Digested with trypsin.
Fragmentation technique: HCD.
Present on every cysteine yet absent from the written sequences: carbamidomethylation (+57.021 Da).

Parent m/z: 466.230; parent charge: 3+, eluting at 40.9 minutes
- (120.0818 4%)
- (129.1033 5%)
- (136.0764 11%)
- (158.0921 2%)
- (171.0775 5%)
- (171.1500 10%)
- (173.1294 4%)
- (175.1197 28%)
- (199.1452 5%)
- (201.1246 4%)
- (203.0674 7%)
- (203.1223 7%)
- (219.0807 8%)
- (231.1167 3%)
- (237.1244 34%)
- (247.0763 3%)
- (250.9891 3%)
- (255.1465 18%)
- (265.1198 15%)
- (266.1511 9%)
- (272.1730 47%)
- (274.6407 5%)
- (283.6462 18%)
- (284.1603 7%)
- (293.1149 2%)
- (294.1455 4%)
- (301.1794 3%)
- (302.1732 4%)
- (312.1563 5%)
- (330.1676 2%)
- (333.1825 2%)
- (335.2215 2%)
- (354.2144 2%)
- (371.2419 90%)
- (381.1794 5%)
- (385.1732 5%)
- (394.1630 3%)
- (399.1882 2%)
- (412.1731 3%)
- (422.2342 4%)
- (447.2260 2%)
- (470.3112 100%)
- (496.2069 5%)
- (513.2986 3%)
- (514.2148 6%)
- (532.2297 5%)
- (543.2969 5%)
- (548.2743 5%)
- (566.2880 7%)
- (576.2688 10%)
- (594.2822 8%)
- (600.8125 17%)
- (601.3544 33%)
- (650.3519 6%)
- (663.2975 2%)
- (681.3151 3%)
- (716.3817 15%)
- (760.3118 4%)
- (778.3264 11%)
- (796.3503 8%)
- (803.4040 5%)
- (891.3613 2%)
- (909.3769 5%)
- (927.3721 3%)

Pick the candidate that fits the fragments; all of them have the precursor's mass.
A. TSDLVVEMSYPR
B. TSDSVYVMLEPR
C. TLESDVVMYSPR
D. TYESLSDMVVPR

D
b and y ions matched in the spectrum: 2 for A, 2 for B, 2 for C and 14 for D.

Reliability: 0.90
Fragment annotation: 136.0764 -> immonium Y, 158.0921 -> y1-NH3, 171.1500 -> int(VV-CO), 173.1294 -> int(SL-CO), 175.1197 -> y1, 199.1452 -> int(VV), 201.1246 -> int(SL), 203.0674 -> int(SD), 203.1223 -> int(MV-CO), 219.0807 -> int(DM-CO), 231.1167 -> int(MV), 237.1244 -> a2, 247.0763 -> int(DM), 255.1465 -> y2-NH3, 265.1198 -> b2, 272.1730 -> y2, 293.1149 -> int(YE), 301.1794 -> y5^2, 312.1563 -> int(ESL-H2O), 330.1676 -> int(ESL), 354.2144 -> y3-NH3, 371.2419 -> y3, 394.1630 -> b3, 470.3112 -> y4, 566.2880 -> a5, 576.2688 -> b5-H2O, 594.2822 -> b5, 601.3544 -> y5, 663.2975 -> b6-H2O, 681.3151 -> b6, 716.3817 -> y6, 778.3264 -> b7-H2O, 796.3503 -> b7, 803.4040 -> y7, 909.3769 -> b8-H2O, 927.3721 -> b8